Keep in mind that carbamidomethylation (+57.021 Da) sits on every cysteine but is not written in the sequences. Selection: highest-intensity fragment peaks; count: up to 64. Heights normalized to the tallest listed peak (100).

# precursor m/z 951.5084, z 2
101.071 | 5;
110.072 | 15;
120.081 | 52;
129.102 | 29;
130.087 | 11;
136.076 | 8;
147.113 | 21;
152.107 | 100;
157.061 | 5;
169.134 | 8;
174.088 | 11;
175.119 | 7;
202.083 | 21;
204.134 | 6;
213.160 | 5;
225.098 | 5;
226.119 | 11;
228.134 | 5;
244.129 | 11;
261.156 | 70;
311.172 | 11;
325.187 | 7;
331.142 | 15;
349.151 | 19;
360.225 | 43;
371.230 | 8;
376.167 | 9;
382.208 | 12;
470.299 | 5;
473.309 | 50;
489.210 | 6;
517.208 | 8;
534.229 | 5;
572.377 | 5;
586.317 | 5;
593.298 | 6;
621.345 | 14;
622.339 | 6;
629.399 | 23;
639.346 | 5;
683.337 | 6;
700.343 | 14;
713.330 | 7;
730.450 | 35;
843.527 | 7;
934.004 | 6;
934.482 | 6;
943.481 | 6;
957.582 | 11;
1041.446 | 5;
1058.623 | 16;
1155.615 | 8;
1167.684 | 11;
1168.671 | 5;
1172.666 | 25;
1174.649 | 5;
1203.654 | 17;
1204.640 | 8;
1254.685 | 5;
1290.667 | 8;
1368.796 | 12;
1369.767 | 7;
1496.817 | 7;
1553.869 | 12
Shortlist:
1. NSFGGAK[+68.0262]NTNITGVIVNK 0.99
Chemical formula: C83H136N24O27 | Theoretical neutral mass: 1901.0007 Da | Error: +0.8 ppm | Share of listed intensity explained: 62% | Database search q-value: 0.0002 | Protein's organism: Escherichia coli | Precursor neutral mass: 1901.002 Da | Stretches of unproven order: N1-S2, G4-A6
Labelled peaks: 120.081 [imm(F)], 129.102 [y1-H2O], 130.087 [y1-NH3], 147.113 [y1], 174.088 [a2], 202.083 [b2], 213.160 [internal VI], 228.134 [internal NI], 244.129 [y2-NH3], 261.156 [y2], 311.172 [internal K[+68.0262]N], 325.187 [internal GAK[+68.0262]], 331.142 [b3-H2O], 349.151 [b3], 360.225 [y3], 371.230 [internal ITGV], 382.208 [internal AK[+68.0262]N], 473.309 [y4], 517.208 [b6-NH3], 534.229 [b6], 572.377 [y5], 629.399 [y6], 713.330 [b7-NH3], 730.450 [y7], 843.527 [y8], 957.582 [y9], 1058.623 [y10], 1172.666 [y11], 1368.796 [y12], 1553.869 [y15]

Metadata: The material is from Escherichia coli. Recorded for this sample: material: whole-cell protein; genotype: wild type; extract: crotonyl-lysine peptide enrichment. Enzyme used for proteolysis: trypsin. Precursors were fragmented using HCD; instrument: Q Exactive.